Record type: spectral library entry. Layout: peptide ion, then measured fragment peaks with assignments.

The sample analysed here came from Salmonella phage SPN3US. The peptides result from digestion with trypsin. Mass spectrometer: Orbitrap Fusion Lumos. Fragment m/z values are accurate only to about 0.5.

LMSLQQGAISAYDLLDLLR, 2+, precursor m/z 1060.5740
1) [101.10, 41]
2) [119.99, 39]
3) [136.09, 35] immonium Y
4) [147.12, 81]
5) [175.18, 59] y1
6) [183.19, 47]
7) [185.27, 37]
8) [201.15, 45]
9) [213.19, 37]
10) [226.24, 47]
11) [242.19, 34]
12) [245.16, 61] b2
13) [276.18, 36]
14) [310.19, 36]
15) [314.23, 71]
16) [329.09, 43]
17) [332.20, 79] b3
18) [343.32, 93]
19) [357.31, 35]
20) [368.27, 43]
21) [373.27, 35]
22) [401.32, 62] y3
23) [414.18, 35]
24) [416.16, 39]
25) [439.32, 37]
26) [485.16, 43]
27) [499.34, 34]
28) [500.22, 34]
29) [513.89, 36]
30) [515.29, 39]
31) [517.40, 47]
32) [519.28, 35]
33) [525.30, 37]
34) [549.35, 35]
35) [584.34, 45]
36) [585.28, 41]
37) [588.30, 42]
38) [597.67, 34]
39) [613.29, 43]
40) [616.49, 34]
41) [626.36, 39]
42) [629.30, 41] y5
43) [656.38, 39]
44) [670.28, 35]
45) [681.61, 36]
46) [690.63, 42]
47) [701.39, 53] b6
48) [712.26, 45]
49) [716.46, 49]
50) [740.54, 40]
51) [794.35, 35]
52) [797.49, 37]
53) [815.42, 40]
54) [825.50, 62]
55) [826.57, 35]
56) [829.33, 44] b8
57) [896.52, 42]
58) [897.49, 44]
59) [914.33, 44]
60) [932.60, 37]
61) [942.25, 35]
62) [1178.58, 100] y10
63) [1291.70, 37] y11
64) [1419.66, 64]
Reliability: very high

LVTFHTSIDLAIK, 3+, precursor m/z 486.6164
1) [110.13, 31] immonium H
2) [120.14, 13] immonium F
3) [129.19, 26]
4) [130.12, 13]
5) [136.10, 15]
6) [143.19, 11]
7) [147.12, 30] y1
8) [169.11, 8]
9) [171.18, 10]
10) [175.25, 9]
11) [185.21, 100] a2
12) [186.14, 10]
13) [187.07, 11]
14) [197.12, 12]
15) [199.15, 13]
16) [201.19, 15]
17) [211.19, 9]
18) [213.15, 28] b2
19) [215.25, 11]
20) [221.14, 20]
21) [227.20, 10]
22) [229.16, 8]
23) [231.08, 10]
24) [239.22, 9]
25) [244.15, 9]
26) [260.19, 20] y2
27) [261.16, 8]
28) [274.18, 11]
29) [285.16, 13]
30) [296.25, 10]
31) [300.17, 10]
32) [331.29, 9] y3
33) [355.22, 13]
34) [356.22, 9]
35) [357.23, 11]
36) [373.27, 18]
37) [386.21, 25]
38) [401.26, 30]
39) [415.22, 8]
40) [422.56, 12]
41) [444.31, 19] y4
42) [451.24, 8]
43) [458.33, 14]
44) [468.27, 14]
45) [469.15, 16]
46) [472.17, 13]
47) [477.52, 12]
48) [490.38, 34] y9-H2O++
49) [499.37, 59] y9++
50) [559.30, 17] y5
51) [563.89, 8]
52) [572.70, 13]
53) [585.30, 10]
54) [614.47, 18]
55) [623.48, 40] y11++
56) [628.35, 9]
57) [663.74, 11]
58) [672.78, 22] y12++
59) [759.44, 21] y7
60) [802.36, 13]
61) [860.51, 35] y8
62) [861.43, 9] y8 isotope
63) [986.48, 9]
64) [997.51, 14] y9
Reliability: very high